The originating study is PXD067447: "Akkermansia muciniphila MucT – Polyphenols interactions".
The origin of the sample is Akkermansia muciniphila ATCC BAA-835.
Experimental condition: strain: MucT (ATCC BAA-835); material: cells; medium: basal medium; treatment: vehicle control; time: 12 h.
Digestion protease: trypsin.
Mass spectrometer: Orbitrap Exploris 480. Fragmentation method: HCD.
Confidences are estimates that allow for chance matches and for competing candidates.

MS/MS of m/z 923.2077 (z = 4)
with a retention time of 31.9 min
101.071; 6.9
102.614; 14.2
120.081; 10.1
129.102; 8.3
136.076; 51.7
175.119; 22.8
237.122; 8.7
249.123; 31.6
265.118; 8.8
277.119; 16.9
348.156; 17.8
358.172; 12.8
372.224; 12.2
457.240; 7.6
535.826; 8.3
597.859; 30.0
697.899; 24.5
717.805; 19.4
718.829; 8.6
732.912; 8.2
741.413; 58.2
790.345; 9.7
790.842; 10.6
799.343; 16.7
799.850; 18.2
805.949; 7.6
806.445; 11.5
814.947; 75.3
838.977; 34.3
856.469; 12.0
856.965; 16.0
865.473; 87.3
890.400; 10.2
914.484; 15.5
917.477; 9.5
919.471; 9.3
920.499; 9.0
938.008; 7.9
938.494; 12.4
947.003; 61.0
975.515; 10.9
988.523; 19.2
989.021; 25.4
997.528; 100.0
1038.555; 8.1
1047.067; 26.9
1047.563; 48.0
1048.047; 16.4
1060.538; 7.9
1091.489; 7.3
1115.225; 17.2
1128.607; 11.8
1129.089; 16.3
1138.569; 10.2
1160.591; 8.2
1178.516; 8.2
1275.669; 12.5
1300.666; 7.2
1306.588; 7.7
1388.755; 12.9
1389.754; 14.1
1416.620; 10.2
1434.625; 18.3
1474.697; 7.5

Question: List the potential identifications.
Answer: EFAYESNHLSAGQYVTYTFSAEPSAIRPIRER
Conf.: 99%

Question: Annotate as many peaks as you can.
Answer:
175.119 y1 +R
597.859 y10++
697.899 y12++ +AE
741.413 y13++ +S
814.947 y14++ +F
865.473 y15++ +T
947.003 y16++ +Y
997.528 y17++ +T
1047.067 y18++ +V
1128.607 y19++ +Y
988.523 y26+++
1060.538 y28+++ +ES
1138.569 y30+++ +AY
277.119 b2 +EF
348.156 b3 +A
1091.489 b9
1178.516 b10 +S
1306.588 b12 +AG
1434.625 b13 +Q
799.343 b14++ +Y
805.949 y14-H2O++
806.445 y14-NH3++
856.469 y15-H2O++
856.965 y15-NH3++
938.008 y16-H2O++
938.494 y16-NH3++
989.021 y17-NH3++
1038.555 y18-NH3++
1416.620 b13-H2O
790.345 b14-H2O++
790.842 b14-NH3++
890.400 b16-H2O++
249.123 a2
237.122 int TY-CO
265.118 int TY
101.071 imm Q
120.081 imm F
136.076 imm Y
799.850 b14++ isotope
1047.563 y18++ isotope

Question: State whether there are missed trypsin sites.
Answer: 1 left uncut: after R30.